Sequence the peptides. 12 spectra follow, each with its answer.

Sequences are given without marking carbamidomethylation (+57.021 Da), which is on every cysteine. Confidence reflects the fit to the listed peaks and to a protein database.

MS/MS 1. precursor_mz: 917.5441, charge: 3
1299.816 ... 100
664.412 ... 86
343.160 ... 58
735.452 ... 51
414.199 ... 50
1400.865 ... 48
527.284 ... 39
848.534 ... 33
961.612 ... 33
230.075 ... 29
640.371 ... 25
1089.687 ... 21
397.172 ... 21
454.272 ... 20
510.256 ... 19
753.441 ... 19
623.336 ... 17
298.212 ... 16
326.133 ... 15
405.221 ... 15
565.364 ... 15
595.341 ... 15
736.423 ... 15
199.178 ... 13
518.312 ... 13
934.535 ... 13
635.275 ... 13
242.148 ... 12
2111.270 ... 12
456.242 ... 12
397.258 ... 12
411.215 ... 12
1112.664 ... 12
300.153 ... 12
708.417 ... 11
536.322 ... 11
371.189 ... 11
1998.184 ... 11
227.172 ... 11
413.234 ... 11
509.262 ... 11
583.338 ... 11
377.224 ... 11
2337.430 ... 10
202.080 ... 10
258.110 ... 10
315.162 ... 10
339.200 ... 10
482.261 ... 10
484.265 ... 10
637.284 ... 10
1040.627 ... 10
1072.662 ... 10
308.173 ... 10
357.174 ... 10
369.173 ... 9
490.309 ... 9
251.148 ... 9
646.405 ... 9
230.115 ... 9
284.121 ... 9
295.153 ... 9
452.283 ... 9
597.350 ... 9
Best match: NDLALLLLQEVQTPIQLLAPLGHLK
P(correct): 99%
Mass error: -0.0 ppm; Share of listed intensity explained: 75%
Fragment assignments: 1299.816 is y12, 664.412 is y6, 343.160 is b3, 735.452 is y7, 414.199 is b4, 1400.865 is y13, 527.284 is b5, 848.534 is y8, 961.612 is y9, 230.075 is b2, 640.371 is b6, 1089.687 is y10, 397.172 is b4-NH3, 454.272 is y4, 510.256 is b5-NH3, 753.441 is b7, 623.336 is b6-NH3, 298.212 is internal LAL, 326.133 is b3-NH3, 736.423 is b7-NH3, 518.312 is internal PLGHL, 934.535 is y17-NH3++, 242.148 is internal LQ, 2111.270 is y19, 397.258 is y3, 1112.664 is y20++, 300.153 is internal DLA, 1998.184 is y18, 2337.430 is y21, 202.080 is a2, 258.110 is internal QE, 315.162 is a3, 339.200 is internal PIQ, 1072.662 is y10-NH3, 308.173 is internal LGH, 357.174 is internal QEV, 230.115 is internal QT

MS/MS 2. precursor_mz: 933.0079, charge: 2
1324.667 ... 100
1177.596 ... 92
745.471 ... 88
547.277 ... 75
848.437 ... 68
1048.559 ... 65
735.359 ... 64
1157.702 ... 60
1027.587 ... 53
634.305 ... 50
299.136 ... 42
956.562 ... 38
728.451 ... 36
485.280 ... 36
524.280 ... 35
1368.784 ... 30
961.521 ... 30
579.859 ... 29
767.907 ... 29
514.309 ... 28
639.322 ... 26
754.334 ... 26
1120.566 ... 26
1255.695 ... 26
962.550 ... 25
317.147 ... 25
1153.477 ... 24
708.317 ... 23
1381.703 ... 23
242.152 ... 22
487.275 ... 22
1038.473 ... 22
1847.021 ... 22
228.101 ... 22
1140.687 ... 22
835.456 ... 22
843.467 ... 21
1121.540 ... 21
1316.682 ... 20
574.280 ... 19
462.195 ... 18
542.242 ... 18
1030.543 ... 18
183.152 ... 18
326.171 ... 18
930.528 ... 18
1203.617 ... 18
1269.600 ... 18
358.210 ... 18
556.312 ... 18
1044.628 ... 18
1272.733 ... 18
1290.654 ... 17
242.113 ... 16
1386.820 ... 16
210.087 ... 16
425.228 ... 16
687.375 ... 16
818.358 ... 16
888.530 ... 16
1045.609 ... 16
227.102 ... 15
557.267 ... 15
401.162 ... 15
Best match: GSTAYLDIALDTISIRR
P(correct): 90%
Mass error: -2.2 ppm; Share of listed intensity explained: 32%
Fragment assignments: 745.471 is y6, 1157.702 is y10, 1027.587 is y9-NH3, 299.136 is b4-H2O, 956.562 is y8-NH3, 728.451 is y6-NH3, 1368.784 is y12-NH3, 514.309 is y4-NH3, 1120.566 is b11, 1255.695 is y11-NH3, 317.147 is b4, 708.317 is b7, 228.101 is b3-H2O, 1140.687 is y10-NH3, 843.467 is y7-NH3, 1316.682 is b13-H2O, 462.195 is b5-H2O, 1044.628 is y9, 1272.733 is y11

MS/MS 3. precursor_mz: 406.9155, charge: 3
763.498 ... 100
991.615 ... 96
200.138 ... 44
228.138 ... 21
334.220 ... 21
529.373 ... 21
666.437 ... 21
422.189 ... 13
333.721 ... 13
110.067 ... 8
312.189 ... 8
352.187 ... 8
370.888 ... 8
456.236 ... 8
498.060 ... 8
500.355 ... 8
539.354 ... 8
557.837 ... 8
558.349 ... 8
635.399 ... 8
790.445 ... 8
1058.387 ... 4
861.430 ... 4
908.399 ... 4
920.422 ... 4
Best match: NILDPHLLRK
P(correct): 90%
Mass error: +0.2 ppm; Share of listed intensity explained: 69%
Fragment assignments: 763.498 is y6, 991.615 is y8, 200.138 is a2, 228.138 is b2, 529.373 is y4, 666.437 is y5, 333.721 is y5++, 456.236 is b4

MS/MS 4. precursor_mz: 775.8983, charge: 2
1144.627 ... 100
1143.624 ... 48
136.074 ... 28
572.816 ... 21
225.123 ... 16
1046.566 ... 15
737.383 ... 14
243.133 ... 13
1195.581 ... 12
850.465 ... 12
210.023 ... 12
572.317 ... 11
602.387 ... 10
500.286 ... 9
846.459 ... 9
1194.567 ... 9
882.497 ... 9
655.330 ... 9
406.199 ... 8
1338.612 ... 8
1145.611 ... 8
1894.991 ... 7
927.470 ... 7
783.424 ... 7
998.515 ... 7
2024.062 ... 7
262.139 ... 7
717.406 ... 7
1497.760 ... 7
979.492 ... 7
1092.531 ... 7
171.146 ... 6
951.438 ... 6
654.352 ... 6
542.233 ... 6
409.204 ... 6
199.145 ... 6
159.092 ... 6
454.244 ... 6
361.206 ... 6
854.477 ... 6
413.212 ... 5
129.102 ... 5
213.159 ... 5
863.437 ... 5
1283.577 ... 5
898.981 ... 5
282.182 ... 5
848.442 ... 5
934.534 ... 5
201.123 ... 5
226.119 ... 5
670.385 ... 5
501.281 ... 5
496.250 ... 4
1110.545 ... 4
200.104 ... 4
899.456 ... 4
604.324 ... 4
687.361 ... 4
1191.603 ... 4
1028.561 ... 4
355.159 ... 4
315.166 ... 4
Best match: VLNNMEIGASLFDK
P(correct): 90%
Mass error: +0.7 ppm; Share of listed intensity explained: 12%; Protein: Phosphoglycerate kinase 2 (PGK2, Q6RI85); Organism: Sus scrofa
Fragment assignments: 737.383 is y7, 850.465 is y8, 1338.612 is y12, 262.139 is y2, 979.492 is y9, 1092.531 is y10-H2O, 409.204 is y3, 129.102 is y1-H2O, 213.159 is b2, 1110.545 is y10

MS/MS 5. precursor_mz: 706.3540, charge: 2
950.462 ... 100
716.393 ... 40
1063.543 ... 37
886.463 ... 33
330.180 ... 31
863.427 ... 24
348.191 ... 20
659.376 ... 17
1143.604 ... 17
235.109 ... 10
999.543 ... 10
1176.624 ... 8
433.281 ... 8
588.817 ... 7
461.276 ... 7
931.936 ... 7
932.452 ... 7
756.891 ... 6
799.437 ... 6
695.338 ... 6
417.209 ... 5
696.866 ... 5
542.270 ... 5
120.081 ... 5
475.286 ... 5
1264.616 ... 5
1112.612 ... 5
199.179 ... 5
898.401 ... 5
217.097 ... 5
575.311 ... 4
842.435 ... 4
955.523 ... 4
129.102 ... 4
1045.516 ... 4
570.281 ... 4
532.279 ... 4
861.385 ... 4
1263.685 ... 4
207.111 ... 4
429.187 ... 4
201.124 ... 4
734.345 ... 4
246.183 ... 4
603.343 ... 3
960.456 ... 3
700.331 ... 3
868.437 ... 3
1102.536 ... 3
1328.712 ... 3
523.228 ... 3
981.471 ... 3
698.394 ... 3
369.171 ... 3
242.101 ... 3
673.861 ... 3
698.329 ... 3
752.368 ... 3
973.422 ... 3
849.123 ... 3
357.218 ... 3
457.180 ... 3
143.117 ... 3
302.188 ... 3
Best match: DFGHIQYVAAYK
P(correct): 90%
Mass error: +0.2 ppm; Share of listed intensity explained: 9%
Fragment assignments: 235.109 is a2, 120.081 is immonium F, 575.311 is y10++, 842.435 is y7, 955.523 is y8, 129.102 is y1-H2O, 861.385 is b7, 429.187 is a4, 960.456 is b8, 1102.536 is b10, 698.329 is b6, 457.180 is b4

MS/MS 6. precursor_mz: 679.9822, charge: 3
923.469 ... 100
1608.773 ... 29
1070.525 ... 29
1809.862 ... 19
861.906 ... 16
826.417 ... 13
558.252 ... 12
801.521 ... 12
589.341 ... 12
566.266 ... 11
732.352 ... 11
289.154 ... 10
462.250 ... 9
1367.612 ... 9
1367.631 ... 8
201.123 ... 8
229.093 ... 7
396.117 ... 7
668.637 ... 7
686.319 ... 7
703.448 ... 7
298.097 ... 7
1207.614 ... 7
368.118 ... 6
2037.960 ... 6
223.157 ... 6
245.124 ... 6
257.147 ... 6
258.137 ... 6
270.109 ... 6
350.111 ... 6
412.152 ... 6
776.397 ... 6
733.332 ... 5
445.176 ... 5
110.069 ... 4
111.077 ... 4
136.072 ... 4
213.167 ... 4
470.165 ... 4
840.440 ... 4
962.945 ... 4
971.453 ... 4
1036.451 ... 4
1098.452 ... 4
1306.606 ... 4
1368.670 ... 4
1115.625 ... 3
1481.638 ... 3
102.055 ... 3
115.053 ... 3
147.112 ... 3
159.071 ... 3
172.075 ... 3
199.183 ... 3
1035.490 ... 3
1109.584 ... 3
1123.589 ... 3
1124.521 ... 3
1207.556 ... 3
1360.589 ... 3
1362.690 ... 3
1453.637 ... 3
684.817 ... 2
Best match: GGNSNGALCHFPFLYNNR
P(correct): 99%
Mass error: -1.4 ppm; Share of listed intensity explained: 54%
Fragment assignments: 923.469 is y7, 1608.773 is y13, 1070.525 is y8, 1809.862 is y15, 861.906 is y14++, 826.417 is y6, 558.252 is internal LCHF, 566.266 is y4, 732.352 is y11-NH3++, 1367.631 is y10, 229.093 is b3, 298.097 is internal CH, 1207.614 is y9, 412.152 is b5-H2O, 110.069 is immonium H, 470.165 is b6-NH3, 1098.452 is b11-NH3

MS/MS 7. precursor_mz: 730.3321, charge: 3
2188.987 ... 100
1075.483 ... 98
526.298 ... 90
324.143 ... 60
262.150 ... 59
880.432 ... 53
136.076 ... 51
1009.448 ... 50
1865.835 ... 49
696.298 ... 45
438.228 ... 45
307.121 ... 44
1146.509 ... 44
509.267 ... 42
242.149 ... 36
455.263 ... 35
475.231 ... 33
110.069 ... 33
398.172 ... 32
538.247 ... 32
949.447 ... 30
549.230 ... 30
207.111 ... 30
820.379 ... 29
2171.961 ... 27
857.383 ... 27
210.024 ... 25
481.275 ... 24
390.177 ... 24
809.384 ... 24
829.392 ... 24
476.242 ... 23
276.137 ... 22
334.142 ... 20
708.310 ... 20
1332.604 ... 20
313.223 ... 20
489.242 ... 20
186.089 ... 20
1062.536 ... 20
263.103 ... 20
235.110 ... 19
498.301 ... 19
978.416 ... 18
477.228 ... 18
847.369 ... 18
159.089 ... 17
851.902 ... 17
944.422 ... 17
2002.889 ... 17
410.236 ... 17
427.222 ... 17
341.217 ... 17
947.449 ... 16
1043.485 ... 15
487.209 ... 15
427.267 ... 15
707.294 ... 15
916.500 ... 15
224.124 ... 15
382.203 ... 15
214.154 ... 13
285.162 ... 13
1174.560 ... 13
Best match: WHYNQQSVHEALFGDDSR
P(correct): 99%
Mass error: +1.0 ppm; Share of listed intensity explained: 38%
Fragment assignments: 2188.987 is parent, 324.143 is b2, 262.150 is y2, 880.432 is y8, 136.076 is immonium Y, 1009.448 is y9, 1865.835 is y16, 696.298 is y6, 1146.509 is y10, 110.069 is immonium H, 549.230 is y5, 857.383 is b6, 809.384 is y7, 1332.604 is y12, 159.089 is immonium W, 851.902 is y15++, 2002.889 is y17, 1043.485 is b8, 487.209 is b3

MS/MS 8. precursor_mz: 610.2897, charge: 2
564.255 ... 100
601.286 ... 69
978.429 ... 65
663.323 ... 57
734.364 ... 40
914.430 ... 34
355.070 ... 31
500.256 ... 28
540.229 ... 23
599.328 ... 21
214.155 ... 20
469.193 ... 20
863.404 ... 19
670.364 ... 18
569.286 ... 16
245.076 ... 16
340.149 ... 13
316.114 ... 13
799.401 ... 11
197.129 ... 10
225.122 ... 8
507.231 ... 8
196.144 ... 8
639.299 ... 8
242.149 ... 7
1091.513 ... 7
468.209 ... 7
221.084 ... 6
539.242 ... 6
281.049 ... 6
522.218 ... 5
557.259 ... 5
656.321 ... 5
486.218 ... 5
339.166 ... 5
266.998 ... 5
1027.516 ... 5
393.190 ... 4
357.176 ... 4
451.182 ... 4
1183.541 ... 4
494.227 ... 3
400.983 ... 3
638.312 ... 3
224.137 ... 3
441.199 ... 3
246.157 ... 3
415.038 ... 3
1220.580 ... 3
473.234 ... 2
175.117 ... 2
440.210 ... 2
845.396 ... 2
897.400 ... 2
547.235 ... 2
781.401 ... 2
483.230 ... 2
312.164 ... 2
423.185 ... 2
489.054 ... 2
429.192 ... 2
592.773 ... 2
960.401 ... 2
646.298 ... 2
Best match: QLDEAVGNM[Oxidation]AR
P(correct): 99%
Mass error: -1.2 ppm; Share of listed intensity explained: 84%; Protein: A-kinase anchoring protein 4 (AKAP4, A0A286ZWH7); Organism: Sus scrofa
Fragment assignments: 564.255 is y5, 601.286 is parent-H2O++, 978.429 is y9, 663.323 is y6, 734.364 is y7, 914.430 is y9-CH4SO, 500.256 is y5-CH4SO, 540.229 is b5-NH3, 599.328 is y6-CH4SO, 214.155 is a2, 469.193 is b4-NH3, 863.404 is y8, 670.364 is y7-CH4SO, 245.076 is internal DE, 340.149 is b3-NH3, 316.114 is internal DEA, 799.401 is y8-CH4SO, 225.122 is b2-NH3, 507.231 is y4, 639.299 is b6-NH3, 242.149 is b2, 1091.513 is y10, 468.209 is b4-H2O, 539.242 is b5-H2O, 557.259 is b5, 656.321 is b6, 486.218 is b4, 339.166 is b3-H2O, 1027.516 is y10-CH4SO, 393.190 is y3, 357.176 is b3, 638.312 is b6-H2O, 224.137 is b2-H2O, 246.157 is y2, 175.117 is y1, 845.396 is y8-H2O, 646.298 is y6-NH3

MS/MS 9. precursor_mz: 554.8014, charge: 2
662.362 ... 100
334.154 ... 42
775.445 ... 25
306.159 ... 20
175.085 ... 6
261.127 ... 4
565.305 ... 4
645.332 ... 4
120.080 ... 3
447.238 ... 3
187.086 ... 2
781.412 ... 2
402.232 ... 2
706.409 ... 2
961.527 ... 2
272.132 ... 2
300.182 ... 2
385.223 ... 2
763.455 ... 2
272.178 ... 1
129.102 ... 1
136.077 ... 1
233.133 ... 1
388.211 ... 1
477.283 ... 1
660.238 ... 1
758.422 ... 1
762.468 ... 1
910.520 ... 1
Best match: FWIPYINR
P(correct): 99%
Mass error: +1.5 ppm; Share of listed intensity explained: 87%
Fragment assignments: 662.362 is y5, 334.154 is b2, 775.445 is y6, 306.159 is a2, 565.305 is y4, 645.332 is y5-NH3, 120.080 is immonium F, 447.238 is b3, 961.527 is y7, 272.132 is y2-NH3, 385.223 is y3-NH3, 136.077 is immonium Y, 758.422 is y6-NH3

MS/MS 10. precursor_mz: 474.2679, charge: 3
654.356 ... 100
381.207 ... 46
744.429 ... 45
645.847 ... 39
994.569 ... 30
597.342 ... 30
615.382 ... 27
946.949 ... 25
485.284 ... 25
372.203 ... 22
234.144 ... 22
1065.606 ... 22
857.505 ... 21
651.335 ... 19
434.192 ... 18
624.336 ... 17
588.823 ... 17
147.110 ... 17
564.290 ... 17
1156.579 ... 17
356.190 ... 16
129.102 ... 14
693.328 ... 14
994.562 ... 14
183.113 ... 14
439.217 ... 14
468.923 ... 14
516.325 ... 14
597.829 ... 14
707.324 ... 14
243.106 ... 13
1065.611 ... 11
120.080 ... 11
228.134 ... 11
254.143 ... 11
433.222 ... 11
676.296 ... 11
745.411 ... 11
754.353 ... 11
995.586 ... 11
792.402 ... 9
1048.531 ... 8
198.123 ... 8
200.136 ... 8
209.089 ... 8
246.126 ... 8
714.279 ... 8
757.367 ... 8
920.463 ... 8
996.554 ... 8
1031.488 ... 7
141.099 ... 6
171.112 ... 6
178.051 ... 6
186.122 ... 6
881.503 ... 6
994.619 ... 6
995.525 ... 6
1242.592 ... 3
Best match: LNQAHIEVQQLK
P(correct): 99%
Mass error: -1.1 ppm; Share of listed intensity explained: 45%
Fragment assignments: 654.356 is y11++, 744.429 is y6, 645.847 is y11-NH3++, 994.569 is y8, 597.342 is y10++, 615.382 is y5, 1065.606 is y9, 857.505 is y7, 588.823 is y10-NH3++, 147.110 is y1, 564.290 is b5, 356.190 is b3, 129.102 is y1-H2O, 243.106 is internal NQ, 228.134 is b2, 200.136 is a2, 186.122 is y3-NH3++

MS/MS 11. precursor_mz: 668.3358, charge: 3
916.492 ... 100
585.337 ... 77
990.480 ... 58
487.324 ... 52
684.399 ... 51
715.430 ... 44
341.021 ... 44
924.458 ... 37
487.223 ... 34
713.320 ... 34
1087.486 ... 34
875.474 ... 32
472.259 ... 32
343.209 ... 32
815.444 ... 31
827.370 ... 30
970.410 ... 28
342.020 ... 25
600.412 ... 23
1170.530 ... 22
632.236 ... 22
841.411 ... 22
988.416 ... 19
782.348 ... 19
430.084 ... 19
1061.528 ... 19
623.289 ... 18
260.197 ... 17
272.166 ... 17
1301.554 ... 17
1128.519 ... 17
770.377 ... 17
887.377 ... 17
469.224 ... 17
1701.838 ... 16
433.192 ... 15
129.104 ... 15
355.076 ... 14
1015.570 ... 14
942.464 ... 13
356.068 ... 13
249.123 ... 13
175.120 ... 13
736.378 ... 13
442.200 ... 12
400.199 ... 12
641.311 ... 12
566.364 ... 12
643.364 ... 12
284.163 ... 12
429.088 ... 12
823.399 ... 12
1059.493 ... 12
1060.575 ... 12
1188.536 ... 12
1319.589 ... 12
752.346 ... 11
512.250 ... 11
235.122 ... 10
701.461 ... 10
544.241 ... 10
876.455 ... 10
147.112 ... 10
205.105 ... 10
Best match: STIPHAYATADCDLGAVLK
P(correct): 99%
Mass error: +1.3 ppm; Share of listed intensity explained: 28%
Fragment assignments: 990.480 is y9, 487.324 is y5, 715.430 is y7, 924.458 is b9-H2O, 875.474 is y8, 600.412 is y6, 841.411 is b8, 1061.528 is y10, 260.197 is y2, 1128.519 is b11, 770.377 is b7, 1701.838 is y16, 942.464 is b9, 284.163 is b3-H2O, 823.399 is b8-H2O, 147.112 is y1

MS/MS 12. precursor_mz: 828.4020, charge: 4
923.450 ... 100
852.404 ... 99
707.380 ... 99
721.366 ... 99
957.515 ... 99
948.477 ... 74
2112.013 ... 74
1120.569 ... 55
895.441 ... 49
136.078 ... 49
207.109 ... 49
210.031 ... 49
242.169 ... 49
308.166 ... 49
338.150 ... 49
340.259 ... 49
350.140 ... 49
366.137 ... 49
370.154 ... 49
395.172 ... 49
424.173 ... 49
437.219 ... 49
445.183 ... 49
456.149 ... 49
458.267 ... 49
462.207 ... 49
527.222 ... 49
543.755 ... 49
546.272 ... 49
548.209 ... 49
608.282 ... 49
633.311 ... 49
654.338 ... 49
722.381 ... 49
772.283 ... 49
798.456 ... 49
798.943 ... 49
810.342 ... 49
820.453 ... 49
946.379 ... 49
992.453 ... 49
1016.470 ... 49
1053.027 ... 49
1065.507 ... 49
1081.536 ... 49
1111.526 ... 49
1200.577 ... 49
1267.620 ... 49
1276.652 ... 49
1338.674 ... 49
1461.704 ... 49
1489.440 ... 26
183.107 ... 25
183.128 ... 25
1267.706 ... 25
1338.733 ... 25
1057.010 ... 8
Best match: DNHGIALMAYISEAQEQTAFYHLFNEAVK
P(correct): 90%
Mass error: +0.7 ppm; Share of listed intensity explained: 34%; Protein: NAD(P)(+)--arginine ADP-ribosyltransferase (ART3, A0A8D2CIQ6); Organism: Sus scrofa
Fragment assignments: 923.450 is b9, 852.404 is b8, 707.380 is y6, 721.366 is b7, 957.515 is y8, 948.477 is y16++, 2112.013 is y18, 1120.569 is y9, 895.441 is a9, 136.078 is immonium Y, 543.755 is b10++, 608.282 is b6, 820.453 is y7, 1338.674 is y11

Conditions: Sample species: Sus scrofa domesticus. Conditions of this sample: material: spermatozoa. Proteolysis: trypsin. Measured on TripleTOF 5600.